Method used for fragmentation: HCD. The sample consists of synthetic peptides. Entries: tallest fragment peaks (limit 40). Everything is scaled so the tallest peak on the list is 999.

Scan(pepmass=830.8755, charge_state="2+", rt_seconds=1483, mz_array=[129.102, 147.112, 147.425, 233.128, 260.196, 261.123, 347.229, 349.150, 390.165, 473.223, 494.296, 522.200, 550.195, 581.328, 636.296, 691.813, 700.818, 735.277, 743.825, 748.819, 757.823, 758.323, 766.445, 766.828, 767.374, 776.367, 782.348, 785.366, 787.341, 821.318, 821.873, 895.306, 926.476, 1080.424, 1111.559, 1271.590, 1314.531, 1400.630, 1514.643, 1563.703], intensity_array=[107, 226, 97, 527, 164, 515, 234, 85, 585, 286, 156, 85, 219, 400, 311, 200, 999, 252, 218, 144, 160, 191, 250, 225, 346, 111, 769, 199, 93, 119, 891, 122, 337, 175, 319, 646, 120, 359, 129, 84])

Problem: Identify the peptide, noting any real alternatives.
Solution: PYEC[+57.0215]GQC[+57.0215]GKSFSLK - 99%

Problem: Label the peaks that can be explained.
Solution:
129.102 y1-H2O
147.112 y1
233.128 a2
260.196 y2
261.123 b2
347.229 y3
390.165 b3
494.296 y4
522.200 a4
550.195 b4
581.328 y5
636.296 y11++
691.813 y12-H2O++
700.818 y12++
735.277 b6
748.819 b13-H2O++
757.823 b13++
758.323 b13++ M+1
766.445 y7
782.348 y13++
821.873 parent-H2O++
895.306 b7
926.476 y8
1080.424 b9
1111.559 y10
1271.590 y11
1314.531 b11
1400.630 y12
1514.643 b13
1563.703 y13

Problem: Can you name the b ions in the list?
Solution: b2, b3, b4, b6, b7, b9, b11 and b13.

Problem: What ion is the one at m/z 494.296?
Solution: The peak at m/z 494.296 comes from y4, that is, the last 4 residues (FSLK), charge 1+.

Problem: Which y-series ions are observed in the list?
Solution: y1, y2, y3, y4, y5, y7, y8, y10, y11, y12 and y13.